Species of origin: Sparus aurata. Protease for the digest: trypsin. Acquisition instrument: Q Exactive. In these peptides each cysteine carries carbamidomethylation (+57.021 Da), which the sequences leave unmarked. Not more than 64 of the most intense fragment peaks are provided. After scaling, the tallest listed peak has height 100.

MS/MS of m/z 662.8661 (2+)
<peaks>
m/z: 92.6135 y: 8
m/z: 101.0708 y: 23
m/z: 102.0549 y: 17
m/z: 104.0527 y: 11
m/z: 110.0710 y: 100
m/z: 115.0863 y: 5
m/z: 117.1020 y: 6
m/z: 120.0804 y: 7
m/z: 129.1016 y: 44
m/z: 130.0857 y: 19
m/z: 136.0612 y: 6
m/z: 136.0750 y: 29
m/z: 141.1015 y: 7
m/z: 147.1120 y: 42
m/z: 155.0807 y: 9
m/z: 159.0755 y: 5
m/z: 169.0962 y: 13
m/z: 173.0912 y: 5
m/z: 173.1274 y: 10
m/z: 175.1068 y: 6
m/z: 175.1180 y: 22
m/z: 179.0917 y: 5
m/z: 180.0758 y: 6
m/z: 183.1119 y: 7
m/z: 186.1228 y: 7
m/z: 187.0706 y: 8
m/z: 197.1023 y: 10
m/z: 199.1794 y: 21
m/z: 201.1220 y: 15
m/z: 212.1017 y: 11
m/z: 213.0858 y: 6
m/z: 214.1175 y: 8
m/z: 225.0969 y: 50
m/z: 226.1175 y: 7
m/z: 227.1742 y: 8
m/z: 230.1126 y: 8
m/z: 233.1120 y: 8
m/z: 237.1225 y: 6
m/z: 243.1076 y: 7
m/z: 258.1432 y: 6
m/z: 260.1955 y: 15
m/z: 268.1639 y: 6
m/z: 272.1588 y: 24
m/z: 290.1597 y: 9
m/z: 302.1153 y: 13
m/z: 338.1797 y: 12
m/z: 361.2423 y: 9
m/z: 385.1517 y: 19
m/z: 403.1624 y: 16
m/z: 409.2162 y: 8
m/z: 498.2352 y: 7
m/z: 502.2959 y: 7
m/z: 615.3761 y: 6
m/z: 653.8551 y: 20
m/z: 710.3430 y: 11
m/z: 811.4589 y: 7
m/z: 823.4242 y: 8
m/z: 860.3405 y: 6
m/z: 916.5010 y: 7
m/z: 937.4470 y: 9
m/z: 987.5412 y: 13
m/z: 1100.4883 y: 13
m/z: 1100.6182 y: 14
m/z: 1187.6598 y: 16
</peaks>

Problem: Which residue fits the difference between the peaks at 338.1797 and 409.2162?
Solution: A gap of 71.0365 fits alanine (A), residue mass 71.0371.

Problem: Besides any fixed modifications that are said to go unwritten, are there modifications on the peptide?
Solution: The answer is no.

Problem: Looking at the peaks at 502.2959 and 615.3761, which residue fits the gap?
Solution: Delta = 113.0802; match: leucine or isoleucine (L/I) (residue mass 113.0841).

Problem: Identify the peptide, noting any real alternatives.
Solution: HSIATAEINQLK
Match probability: 0.99
Also possible: n/a

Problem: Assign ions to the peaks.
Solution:
mz,ion
110.0710,Imm-H
225.0969,b2
129.1016,y1-H2O
147.1120,y1
272.1588,int. SIA
101.0708,Imm-Q
653.8551,precursor-H2O²⁺
130.0857,y1-NH3
102.0549,Imm-E
1187.6598,y11
201.1220,int. SI
260.1955,y2
1100.6182,y10
987.5412,y9
338.1797,b3
710.3430,b7
197.1023,a2
173.1274,int. SI-CO
155.0807,int. AT-H2O
823.4242,b8
409.2162,b4
502.2959,y4
183.1119,int. SI-H2O
916.5010,y8
243.1076,int. NQ
615.3761,y5
173.0912,int. AT

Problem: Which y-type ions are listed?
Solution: y1, y2, y4, y5, y8, y9, y10 and y11.